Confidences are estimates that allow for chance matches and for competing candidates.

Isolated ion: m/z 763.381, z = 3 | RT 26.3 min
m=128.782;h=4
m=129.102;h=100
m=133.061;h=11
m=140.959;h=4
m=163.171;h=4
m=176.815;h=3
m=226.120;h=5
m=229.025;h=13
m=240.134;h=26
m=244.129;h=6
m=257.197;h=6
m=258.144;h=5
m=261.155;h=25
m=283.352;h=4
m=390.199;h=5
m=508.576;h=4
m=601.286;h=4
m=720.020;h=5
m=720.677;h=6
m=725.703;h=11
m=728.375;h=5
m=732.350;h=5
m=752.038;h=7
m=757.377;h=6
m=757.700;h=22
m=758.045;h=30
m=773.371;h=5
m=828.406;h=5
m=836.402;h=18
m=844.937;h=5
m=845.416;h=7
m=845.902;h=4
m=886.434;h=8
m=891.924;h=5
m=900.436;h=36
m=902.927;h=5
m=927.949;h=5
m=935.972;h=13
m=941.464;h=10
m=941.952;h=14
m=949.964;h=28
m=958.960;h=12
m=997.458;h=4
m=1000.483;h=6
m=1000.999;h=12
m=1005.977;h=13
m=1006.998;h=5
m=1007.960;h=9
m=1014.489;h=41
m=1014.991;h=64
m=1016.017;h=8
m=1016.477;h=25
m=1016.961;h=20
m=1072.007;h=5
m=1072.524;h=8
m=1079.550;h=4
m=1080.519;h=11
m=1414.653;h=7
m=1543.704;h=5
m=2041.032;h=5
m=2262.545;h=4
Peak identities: 133.061 (y1 +N), 261.155 (y2 +K), 390.199 (y3 +E), 773.371 (y12++), 958.960 (y15++ +LEE), 1016.477 (y16++ +D), 1080.519 (y17++ +K), 720.677 (y17+++), 257.197 (b2 +KK), 129.102 (b2++), 728.375 (b11++), 836.402 (b13++ +SE), 900.436 (b14++ +Q), 949.964 (b15++ +V), 1014.489 (b16++ +E), 244.129 (y2-NH3), 1007.960 (y16-NH3++), 1072.007 (y17-NH3++), 891.924 (b14-NH3++), 941.464 (b15-NH3++), 1005.977 (b16-NH3++), 757.377 (precursor-H2O+++), 757.700 (precursor-NH3+++), 240.134 (int(EK-H2O)), 258.144 (int(EK)), 1014.991 (b16++ iso1)
ID: KKDLEEWNQRQSEQVEKN (99%)
PTMs: none | Chemical formula: C96H154N30O35 | Theoretical neutral mass: 2287.1193 Da | Matched intensity: 66% | Cleavages seen: 10 of 17 | Protein match: Clathrin light chain B (CLTB, P09497) | Organism: Homo sapiens | Residues the ladder does not order: L4-E6, W7-Q11, S12-E13

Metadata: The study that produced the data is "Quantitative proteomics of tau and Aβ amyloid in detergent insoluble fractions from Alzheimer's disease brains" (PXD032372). Taxonomy: Homo sapiens. Sample conditions: material: frontal cortex; clinical group: Alzheimer's disease. The digesting enzyme was Lys-N. The spectra come from Orbitrap Eclipse, and fragmentation was by HCD.